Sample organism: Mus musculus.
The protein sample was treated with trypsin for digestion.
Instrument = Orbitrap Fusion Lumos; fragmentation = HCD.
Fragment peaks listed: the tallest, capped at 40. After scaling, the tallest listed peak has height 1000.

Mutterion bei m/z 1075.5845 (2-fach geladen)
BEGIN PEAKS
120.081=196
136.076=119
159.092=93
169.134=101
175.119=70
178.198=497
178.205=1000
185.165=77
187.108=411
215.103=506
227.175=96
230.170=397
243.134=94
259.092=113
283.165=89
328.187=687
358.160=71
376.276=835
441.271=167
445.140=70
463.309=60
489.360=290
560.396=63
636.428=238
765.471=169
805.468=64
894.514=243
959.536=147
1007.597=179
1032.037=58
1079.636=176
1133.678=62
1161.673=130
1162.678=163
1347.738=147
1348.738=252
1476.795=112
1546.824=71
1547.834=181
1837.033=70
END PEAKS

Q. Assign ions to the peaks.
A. 376.28: y1 +K[+229.1629], 489.36: y2 +L, 636.43: y3 +F, 765.47: y4 +E, 894.51: y5 +E, 1007.60: y6 +L, 215.10: b2 +DV, 328.19: b3 +L, 441.27: b4 +L, 1161.67: y8-CH4SO, 1347.74: y10-CH4SO, 1546.82: y12-CH4SO, 959.54: y15-H2O^2+, 187.11: a2, 227.18: internal-LL, 243.13: internal-LE, 259.09: internal-EE, 120.08: imm F, 230.17: intact tag, 1162.68: y8-CH4SO 13C

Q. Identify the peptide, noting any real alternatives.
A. DVLLVAQGEM[+15.9949]ALEEFLK[+229.1629]
Match confidence: high, 99%

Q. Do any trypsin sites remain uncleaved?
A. None present.

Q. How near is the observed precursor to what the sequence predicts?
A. 0.0 ppm, based on a calculated m/z of 1075.5845.